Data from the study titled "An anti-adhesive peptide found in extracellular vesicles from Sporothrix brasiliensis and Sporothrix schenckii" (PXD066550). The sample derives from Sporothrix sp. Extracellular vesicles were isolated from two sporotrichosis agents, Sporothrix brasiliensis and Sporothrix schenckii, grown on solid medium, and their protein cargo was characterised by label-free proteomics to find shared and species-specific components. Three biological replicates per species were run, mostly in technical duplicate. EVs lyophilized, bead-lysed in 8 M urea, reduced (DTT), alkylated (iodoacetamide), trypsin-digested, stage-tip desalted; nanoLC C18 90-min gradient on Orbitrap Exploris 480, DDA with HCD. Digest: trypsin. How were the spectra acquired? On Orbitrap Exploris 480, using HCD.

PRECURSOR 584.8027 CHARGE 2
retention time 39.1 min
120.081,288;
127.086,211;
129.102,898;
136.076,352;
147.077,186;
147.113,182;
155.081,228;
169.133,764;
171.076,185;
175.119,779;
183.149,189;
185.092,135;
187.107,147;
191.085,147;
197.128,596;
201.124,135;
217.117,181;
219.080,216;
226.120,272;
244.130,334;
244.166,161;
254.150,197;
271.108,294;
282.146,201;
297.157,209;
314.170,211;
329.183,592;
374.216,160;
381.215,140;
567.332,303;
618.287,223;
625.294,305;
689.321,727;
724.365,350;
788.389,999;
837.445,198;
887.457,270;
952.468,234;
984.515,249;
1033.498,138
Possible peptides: {"[Acetyl]-AAPVVAEDQAR": "99%"}
Modified residues: acetylation on the N-terminus
Formula: C49H81N15O18
Monoisotopic mass: 1167.5884 Da
Precursor error: +2.1 ppm
Bond coverage: 7 of 10
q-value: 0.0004
Neutral mass: 1167.591 Da
Order not shown by the fragments: A1-A2, E7-D8, Q9-A10
Fragment ions:
120.081,288 "unknown";
127.086,211 "unknown";
129.102,898 "unknown";
136.076,352 "unknown";
147.077,186 "unknown";
147.113,182 "unknown";
155.081,228 "unknown";
169.133,764 "unknown";
171.076,185 "unknown";
175.119,779 "y_1";
183.149,189 "unknown";
185.092,135 "b_2";
187.107,147 "unknown";
191.085,147 "unknown";
197.128,596 "unknown";
201.124,135 "unknown";
217.117,181 "unknown";
219.080,216 "unknown";
226.120,272 "unknown";
244.130,334 "unknown";
244.166,161 "unknown";
254.150,197 "a_3";
271.108,294 "unknown";
282.146,201 "b_3";
297.157,209 "unknown";
314.170,211 "unknown";
329.183,592 "unknown";
374.216,160 "y_3";
381.215,140 "b_4";
567.332,303 "unknown";
618.287,223 "y_5";
625.294,305 "unknown";
689.321,727 "y_6";
724.365,350 "unknown";
788.389,999 "y_7";
837.445,198 "unknown";
887.457,270 "y_8";
952.468,234 "unknown";
984.515,249 "y_9";
1033.498,138 "unknown"